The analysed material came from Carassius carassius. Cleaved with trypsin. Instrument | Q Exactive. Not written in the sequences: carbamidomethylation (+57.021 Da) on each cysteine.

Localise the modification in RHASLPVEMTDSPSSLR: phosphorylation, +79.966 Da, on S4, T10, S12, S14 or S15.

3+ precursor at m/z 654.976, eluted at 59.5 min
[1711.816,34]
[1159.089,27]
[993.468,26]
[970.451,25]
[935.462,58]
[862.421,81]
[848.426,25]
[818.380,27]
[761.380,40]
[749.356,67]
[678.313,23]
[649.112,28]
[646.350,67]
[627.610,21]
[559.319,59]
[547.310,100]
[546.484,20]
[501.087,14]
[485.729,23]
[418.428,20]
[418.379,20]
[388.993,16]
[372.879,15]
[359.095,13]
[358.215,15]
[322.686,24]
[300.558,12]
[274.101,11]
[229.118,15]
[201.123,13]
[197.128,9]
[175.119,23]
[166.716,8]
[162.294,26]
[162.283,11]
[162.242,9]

Fits S4, not T10: y8 at 862.421, b8 at 970.451 and y9 at 993.468. A modification at S4 accounts for y6 at 646.350, y7 at 761.380 and y8 at 862.421, whereas one at S12 does not. The fragment evidence, y5 at 559.319, y6 at 646.350 and y8 at 862.421, agrees with S4 but not with S14. S4 bears the modification, and the peptide is RHAS[Phospho]LPVEMTDSPSSLR.

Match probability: 0.99
Assignments:
175.12  y1
197.13  PV internal
201.12  SL internal
229.12  VE internal
322.69  b6-98^2+
485.73  b8^2+
547.31  b5-98
559.32  y5
646.35  y6
761.38  y7
862.42  y8
970.45  b8
993.47  y9